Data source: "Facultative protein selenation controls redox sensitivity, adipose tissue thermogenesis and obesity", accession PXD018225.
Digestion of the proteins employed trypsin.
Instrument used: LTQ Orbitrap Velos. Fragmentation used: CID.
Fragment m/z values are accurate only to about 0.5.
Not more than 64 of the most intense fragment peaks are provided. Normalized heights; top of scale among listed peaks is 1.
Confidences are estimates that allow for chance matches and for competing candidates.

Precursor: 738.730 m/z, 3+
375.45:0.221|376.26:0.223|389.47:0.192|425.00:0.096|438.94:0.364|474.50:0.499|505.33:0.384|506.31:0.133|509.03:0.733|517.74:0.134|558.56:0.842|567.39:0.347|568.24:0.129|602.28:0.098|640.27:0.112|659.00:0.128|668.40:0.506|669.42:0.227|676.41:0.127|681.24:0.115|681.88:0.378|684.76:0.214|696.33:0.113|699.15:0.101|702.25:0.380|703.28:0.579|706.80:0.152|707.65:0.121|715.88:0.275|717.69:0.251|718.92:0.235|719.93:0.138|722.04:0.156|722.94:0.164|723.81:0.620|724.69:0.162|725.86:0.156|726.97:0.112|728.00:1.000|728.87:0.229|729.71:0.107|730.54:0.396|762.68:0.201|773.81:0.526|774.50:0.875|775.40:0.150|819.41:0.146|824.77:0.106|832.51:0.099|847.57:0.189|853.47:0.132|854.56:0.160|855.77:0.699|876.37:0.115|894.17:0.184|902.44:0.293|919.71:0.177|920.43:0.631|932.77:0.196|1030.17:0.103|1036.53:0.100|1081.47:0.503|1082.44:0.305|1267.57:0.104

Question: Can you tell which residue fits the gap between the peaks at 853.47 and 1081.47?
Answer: Measured gap 228.00 versus residue mass 228.06: a match to cysteine (C) with N-ethylmaleimide.

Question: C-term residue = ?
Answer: The residue is lysine (K).

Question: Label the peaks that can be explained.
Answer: y1 +K(tmt) = 376.26 | y2 +E = 505.33 | y3 +Y = 668.40 | y5 +NA = 853.47 | y6 +C(nem) = 1081.47 | y8 +SV = 1267.57 | y12(2+) = 824.77 | b5(2+) = 389.47 | b6 +V = 876.37 | b6(2+) = 438.94 | b7(2+) +A = 474.50 | b8(2+) +S = 517.74 | b10(2+) +VC(nem) = 681.24 | b12(2+) +NA = 773.81 | b13(2+) +Y = 855.77 | b14(2+) +E = 920.43 | b8-H2O(2+) = 509.03 | b9-H2O(2+) = 558.56 | b3 or b9(2+) = 567.39 | y2+i = 506.31 | y3+i = 669.42 | y6+i = 1082.44

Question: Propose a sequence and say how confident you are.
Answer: {"(tmt)-EAHPLVASVC(nem)NAYEK(tmt)": 0.99}